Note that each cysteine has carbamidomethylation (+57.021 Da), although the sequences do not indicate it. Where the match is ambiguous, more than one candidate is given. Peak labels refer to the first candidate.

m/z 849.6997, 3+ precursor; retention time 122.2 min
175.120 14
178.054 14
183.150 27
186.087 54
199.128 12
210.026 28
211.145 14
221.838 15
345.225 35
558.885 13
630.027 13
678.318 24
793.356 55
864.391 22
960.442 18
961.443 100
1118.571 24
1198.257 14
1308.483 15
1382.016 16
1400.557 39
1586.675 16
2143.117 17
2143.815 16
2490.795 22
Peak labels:
175.120: y1
345.225: y3
678.318: y6
793.356: y7
864.391: y8
961.443: y9
1586.675: b13
Proposed sequence: ITEWSAHCPSCAWPAN[Deamidated]MSDIGR (0.90)
Modifications: deamidation on N16 | Chemical formula: C108H159N31O35S3 | Theoretical neutral mass: 2546.0777 Da | Precursor mass error: -0.2 ppm | Explained intensity: 42% | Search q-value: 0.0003 | Protein match: Treble clef zinc finger domain-containing protein (LtaPh_1803400, A0A640KEX0) | Organism: Leishmania tarentolae

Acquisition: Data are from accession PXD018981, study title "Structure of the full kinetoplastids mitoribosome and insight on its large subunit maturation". Species listed for the study: Leishmania tarentolae and Trypanosoma cruzi cruzi. The peptides come from proteins digested with trypsin. Which instrument and fragmentation? Q Exactive and HCD.